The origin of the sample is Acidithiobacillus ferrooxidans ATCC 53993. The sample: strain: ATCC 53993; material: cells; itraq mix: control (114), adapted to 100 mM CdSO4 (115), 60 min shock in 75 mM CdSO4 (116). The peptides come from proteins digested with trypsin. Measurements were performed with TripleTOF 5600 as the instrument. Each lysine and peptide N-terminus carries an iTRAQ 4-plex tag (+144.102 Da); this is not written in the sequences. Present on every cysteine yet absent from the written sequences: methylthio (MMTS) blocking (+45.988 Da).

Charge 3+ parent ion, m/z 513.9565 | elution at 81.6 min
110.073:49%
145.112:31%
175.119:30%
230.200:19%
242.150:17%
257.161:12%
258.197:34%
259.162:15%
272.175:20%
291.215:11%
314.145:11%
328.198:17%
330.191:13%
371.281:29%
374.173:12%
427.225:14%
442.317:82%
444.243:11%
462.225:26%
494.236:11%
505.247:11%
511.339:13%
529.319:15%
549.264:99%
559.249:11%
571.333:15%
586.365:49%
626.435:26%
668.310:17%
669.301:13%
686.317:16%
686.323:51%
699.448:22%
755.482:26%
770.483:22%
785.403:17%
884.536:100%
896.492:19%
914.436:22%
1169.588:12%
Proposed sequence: LIAALEVHSASER (0.99)
Mods: only the fixed ones
Chemical formula: C64[13C]3H114N19[15N]O21
Calculated monoisotopic mass: 1538.8538 Da
Error: -4.0 ppm
Matched intensity: 55%
Bond coverage: 9 of 12
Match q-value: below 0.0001
Species: Acidithiobacillus ferrooxidans
Peak labels: 175.119 [y1], 462.225 [y4], 549.264 [y5], 686.323 [y6], 785.403 [y7], 914.436 [y8], 1169.588 [y11], 258.197 [b1], 371.281 [b2], 442.317 [b3], 626.435 [b5], 755.482 [b6], 374.173 [y3-NH3], 668.310 [y6-H2O], 669.301 [y6-NH3], 505.247 [y9-H2O++], 230.200 [a1], 110.073 [Imm-H]